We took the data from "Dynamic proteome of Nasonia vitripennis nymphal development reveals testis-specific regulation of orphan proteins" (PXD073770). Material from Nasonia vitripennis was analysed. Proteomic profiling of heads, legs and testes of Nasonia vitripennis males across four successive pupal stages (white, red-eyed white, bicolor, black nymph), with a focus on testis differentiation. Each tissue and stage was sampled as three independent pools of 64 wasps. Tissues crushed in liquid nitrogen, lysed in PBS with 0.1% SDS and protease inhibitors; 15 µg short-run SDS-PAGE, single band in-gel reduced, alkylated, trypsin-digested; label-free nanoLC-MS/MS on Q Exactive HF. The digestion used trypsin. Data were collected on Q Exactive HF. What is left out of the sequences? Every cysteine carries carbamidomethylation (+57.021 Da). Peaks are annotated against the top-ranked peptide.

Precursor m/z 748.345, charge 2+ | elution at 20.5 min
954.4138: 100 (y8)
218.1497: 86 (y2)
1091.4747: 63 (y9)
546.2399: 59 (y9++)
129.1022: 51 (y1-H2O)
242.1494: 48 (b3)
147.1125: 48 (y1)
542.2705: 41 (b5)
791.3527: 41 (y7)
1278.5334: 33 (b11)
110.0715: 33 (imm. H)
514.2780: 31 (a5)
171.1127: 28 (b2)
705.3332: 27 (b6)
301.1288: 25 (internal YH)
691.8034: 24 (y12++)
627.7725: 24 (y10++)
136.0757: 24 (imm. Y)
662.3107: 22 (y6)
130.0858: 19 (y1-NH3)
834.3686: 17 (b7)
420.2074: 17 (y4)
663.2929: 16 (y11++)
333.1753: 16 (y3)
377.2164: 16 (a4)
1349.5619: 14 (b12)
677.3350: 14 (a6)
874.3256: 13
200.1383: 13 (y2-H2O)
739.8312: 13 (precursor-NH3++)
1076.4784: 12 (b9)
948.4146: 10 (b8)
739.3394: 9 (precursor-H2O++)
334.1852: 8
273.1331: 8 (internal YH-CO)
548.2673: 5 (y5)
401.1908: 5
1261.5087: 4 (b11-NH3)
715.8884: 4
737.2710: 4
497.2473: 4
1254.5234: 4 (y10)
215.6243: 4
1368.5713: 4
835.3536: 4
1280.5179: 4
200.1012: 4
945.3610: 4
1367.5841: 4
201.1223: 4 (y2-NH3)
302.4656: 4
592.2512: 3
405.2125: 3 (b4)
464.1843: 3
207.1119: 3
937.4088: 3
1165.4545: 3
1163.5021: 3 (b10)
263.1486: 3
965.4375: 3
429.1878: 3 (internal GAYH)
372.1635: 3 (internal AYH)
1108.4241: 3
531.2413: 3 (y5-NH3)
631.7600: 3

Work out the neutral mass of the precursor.
1494.675 Da. Working: subtract the proton mass 1.00728 from the m/z, then multiply by 2.

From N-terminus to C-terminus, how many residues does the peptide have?
Number of residues: 13.

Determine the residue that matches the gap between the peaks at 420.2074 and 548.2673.
The separation is 128.0599, consistent with glutamine (Q) at residue mass 128.0586.

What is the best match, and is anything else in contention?
#1 LGAYHYENQSDAK	0.99